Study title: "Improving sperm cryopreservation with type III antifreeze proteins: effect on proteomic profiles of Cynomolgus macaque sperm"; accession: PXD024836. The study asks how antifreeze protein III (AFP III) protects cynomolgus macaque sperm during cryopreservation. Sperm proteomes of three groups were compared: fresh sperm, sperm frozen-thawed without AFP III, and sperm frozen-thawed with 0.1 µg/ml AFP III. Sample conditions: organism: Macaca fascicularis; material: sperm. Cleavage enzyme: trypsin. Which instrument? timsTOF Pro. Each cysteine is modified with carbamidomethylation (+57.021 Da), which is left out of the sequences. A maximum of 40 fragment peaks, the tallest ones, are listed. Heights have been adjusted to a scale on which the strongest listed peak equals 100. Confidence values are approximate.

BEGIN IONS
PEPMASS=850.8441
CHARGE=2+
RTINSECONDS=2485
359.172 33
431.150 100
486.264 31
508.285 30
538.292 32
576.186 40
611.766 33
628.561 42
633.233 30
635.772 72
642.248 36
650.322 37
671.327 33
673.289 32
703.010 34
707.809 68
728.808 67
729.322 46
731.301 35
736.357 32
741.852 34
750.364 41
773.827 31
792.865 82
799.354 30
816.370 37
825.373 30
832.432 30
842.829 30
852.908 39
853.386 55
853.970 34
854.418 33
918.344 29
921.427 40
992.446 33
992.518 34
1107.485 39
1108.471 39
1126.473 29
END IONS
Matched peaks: 538.292 = y(4), 921.427 = y(7) +HDM, 992.446 = y(8) +A, 1107.485 = y(9) +D, 635.772 = y(10)++ +Y, 728.808 = y(11)++ +W, 431.150 = b(3) +DEW
First choice: DEWYDAHDMSIYR (99%)
Mass error: -11.8 ppm | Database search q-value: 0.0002 | Observed mass: 1699.674 Da